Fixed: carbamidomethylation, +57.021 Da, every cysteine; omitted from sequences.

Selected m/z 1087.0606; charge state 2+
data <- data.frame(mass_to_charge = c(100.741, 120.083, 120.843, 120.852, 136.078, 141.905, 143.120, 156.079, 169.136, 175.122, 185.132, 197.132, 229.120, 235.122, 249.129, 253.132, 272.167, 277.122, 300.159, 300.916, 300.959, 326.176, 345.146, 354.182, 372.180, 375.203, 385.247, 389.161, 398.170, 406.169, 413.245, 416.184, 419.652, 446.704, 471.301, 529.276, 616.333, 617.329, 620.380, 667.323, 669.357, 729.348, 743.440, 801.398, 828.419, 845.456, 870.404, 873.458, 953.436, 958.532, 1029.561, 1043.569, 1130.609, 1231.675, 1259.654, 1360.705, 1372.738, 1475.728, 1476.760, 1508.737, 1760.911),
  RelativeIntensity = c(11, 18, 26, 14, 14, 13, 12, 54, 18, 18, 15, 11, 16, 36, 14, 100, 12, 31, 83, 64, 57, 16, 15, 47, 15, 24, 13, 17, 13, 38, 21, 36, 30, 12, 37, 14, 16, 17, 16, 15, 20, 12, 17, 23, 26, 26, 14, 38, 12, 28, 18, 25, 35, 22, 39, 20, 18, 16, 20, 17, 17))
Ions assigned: y1 +H 156.079, y2 +P 253.132, y3 +T 354.182, y8 873.458, y10 +GL 1043.569, y11 +S 1130.609, y12 +E 1259.654, y13 +L 1372.738, b2 +LD 229.120, b3 +A 300.159, b4 +I 413.245, b7 +MEQ 801.398, y2-H2O 235.122, a3 272.167, a4 385.247, F immonium 120.083
Putative peptide: LDAIMEQLESGLGFTTLTPH [secure]
Modifications: none
Elemental formula: C96H153N23O32S
Theoretical neutral mass: 2172.0773 Da
Precursor error: +13.5 ppm
Backbone bonds with an ion: 11 of 19
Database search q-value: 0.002
Species: Brochothrix thermosphacta
Measured neutral mass: 2172.107 Da
Termini: one end was not made by the enzyme
Order taken from the database: L1-D2, M5-Q7, G11-L12, G13-L17

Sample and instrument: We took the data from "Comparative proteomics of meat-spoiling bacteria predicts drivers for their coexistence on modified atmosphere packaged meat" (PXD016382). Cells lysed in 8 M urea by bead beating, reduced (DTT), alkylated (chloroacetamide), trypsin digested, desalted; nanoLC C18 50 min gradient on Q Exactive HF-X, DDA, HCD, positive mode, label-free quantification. Conditions of this sample: material: bacterial cells; medium: meat simulation medium; time: exponential growth phase. Proteolysis was carried out with trypsin. Measured on Q Exactive HF-X (HCD).